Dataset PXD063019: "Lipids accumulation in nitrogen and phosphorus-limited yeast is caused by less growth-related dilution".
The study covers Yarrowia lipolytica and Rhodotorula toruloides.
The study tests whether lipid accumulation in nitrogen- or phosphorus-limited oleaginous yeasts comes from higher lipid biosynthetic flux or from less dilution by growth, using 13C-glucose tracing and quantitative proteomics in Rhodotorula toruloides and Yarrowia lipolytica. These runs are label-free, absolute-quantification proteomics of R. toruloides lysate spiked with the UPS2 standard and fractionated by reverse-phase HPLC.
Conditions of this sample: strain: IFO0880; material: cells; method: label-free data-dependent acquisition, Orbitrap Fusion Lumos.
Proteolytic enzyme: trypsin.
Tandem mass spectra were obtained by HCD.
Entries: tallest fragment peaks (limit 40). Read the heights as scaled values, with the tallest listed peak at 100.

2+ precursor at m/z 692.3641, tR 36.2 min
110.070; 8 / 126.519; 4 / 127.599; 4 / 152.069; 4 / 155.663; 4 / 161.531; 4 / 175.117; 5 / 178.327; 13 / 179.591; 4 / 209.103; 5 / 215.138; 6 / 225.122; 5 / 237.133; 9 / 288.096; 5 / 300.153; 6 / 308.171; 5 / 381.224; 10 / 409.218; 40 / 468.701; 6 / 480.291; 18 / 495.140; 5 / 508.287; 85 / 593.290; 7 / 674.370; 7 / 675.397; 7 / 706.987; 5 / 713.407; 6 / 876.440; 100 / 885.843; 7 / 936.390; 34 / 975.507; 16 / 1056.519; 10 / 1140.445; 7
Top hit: SLAHVPSVTESTR
Est. probability: 0.90
Modified residues: none
Molecular formula: C58H98N18O21
Theoretical neutral mass: 1382.7154 Da
Error: -1.3 ppm
Share of listed intensity explained: 67%
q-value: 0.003
Measured neutral mass: 1382.714 Da
Peak labels: 110.070 -> imm(H), 175.117 -> y1, 209.103 -> int. AH, 237.133 -> int. HV, 308.171 -> int. AHV, 381.224 -> a4, 409.218 -> b4, 480.291 -> a5, 508.287 -> b5, 593.290 -> y5, 876.440 -> y8, 975.507 -> y9